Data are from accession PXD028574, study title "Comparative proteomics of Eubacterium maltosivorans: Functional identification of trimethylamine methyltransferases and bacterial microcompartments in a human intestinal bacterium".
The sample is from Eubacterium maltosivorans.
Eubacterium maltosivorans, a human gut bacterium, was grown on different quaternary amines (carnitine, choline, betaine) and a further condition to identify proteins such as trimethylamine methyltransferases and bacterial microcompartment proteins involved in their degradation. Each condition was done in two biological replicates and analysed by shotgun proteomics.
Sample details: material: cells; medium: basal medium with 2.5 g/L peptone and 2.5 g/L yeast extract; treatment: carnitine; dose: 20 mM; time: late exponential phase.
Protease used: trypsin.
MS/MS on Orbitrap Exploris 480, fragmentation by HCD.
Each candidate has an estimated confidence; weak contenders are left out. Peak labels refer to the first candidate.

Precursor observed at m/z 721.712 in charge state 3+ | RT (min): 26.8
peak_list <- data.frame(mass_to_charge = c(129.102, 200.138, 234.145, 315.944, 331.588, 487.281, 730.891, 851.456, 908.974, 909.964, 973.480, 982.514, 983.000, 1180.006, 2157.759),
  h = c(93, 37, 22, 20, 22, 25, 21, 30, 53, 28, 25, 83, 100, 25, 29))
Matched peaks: 129.102 y1-H2O, 982.514 y18++, 908.974 y17++, 200.138 b2, 851.456 y16++, 487.281 y5, 973.480 y18-H2O++, 234.145 y2
Match: AKFDELTSGLVRETEGPVSK
Conf.: 90%
Could also be: none
Explained intensity: 60%
Cleavages seen: 5 of 19
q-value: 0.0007
Source protein: Chaperone protein DnaK (dnaK, A0A4P9CEY8)
Protein's organism: Eubacterium maltosivorans
Order not fixed by the main ion series: A1-K2, E5-E15, G16-V18, S19-K20